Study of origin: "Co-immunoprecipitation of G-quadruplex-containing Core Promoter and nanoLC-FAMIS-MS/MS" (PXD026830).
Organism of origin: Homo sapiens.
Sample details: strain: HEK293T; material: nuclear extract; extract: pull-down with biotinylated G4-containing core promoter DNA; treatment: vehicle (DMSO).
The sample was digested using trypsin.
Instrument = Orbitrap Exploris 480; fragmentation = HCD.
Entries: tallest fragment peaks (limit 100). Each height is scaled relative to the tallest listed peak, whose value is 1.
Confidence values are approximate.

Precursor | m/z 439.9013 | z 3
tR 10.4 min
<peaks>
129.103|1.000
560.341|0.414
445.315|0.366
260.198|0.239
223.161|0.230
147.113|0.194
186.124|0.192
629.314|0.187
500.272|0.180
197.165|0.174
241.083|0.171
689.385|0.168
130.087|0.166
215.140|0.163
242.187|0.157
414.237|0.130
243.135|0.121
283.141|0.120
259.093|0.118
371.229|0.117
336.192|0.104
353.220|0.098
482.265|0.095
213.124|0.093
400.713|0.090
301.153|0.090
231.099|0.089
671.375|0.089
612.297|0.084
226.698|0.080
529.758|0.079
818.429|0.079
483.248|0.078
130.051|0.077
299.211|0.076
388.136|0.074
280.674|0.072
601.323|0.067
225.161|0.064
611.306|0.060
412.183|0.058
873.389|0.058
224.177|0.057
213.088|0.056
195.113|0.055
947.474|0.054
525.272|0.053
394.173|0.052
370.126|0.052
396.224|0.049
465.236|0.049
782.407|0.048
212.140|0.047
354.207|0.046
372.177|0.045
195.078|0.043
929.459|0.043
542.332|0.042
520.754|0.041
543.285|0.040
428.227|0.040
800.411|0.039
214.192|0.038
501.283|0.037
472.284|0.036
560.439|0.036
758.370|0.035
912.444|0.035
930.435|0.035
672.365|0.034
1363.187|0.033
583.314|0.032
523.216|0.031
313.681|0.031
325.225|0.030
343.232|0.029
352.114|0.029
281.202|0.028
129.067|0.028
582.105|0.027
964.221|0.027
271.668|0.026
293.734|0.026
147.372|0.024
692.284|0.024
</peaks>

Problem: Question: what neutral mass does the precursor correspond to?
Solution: That works out to 1316.682 Da: (m/z − 1.00728) × 3.

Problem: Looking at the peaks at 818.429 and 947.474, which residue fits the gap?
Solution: Between the peaks lies a gap of 129.045, matching glutamate (E), for which the residue mass is 129.043.

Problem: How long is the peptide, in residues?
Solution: Length: 11 residues.

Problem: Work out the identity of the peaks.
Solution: 147.113 (y_1) | 260.198 (y_2) | 445.315 (y_4) | 223.161 (y_4++) | 560.341 (y_5) | 280.674 (y_5++) | 689.385 (y_6) | 818.429 (y_7) | 947.474 (y_8) | 242.187 (b_2) | 371.229 (b_3) | 500.272 (b_4) | 629.314 (b_5) | 873.389 (b_7) | 529.758 (b_9++) | 129.103 (y_1-H2O) | 130.087 (y_1-NH3) | 542.332 (y_5-H2O) | 271.668 (y_5-H2O++) | 671.375 (y_6-H2O) | 672.365 (y_6-NH3) | 336.192 (y_6-H2O++) | 800.411 (y_7-H2O) | 400.713 (y_7-H2O++) | 929.459 (y_8-H2O) | 930.435 (y_8-NH3) | 465.236 (y_8-H2O++) | 224.177 (b_2-H2O) | 225.161 (b_2-NH3) | 353.220 (b_3-H2O) | 354.207 (b_3-NH3) | 482.265 (b_4-H2O) | 483.248 (b_4-NH3) | 611.306 (b_5-H2O) | 520.754 (b_9-H2O++) | 214.192 (a_2) | 343.232 (a_3) | 601.323 (a_5) | 186.124 (GK internal) | 215.140 (LE-CO internal) | 231.099 (EE-CO internal) | 241.083 (EE-H2O internal) | 243.135 (LE internal) | 259.093 (EE internal) | 299.211 (GKL internal) | 301.153 (DGK internal) | 370.126 (EEE-H2O internal) | 372.177 (LEE internal) | 388.136 (EEE internal) | 414.237 (DGKL internal)

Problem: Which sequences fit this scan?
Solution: KLEEEEDGKLK
Conf.: 99%

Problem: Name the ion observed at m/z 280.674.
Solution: m/z 280.674 is y_5++: the last 5 residues (DGKLK), charge 2+.

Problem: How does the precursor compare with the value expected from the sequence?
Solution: The mass error is -0.2 ppm, as the calculated m/z is 439.9014.

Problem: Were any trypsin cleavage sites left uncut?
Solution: Missed cleavage count: 2; located after K1 and K9.

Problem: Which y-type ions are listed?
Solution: y1, y2, y4, y5, y6, y7 and y8.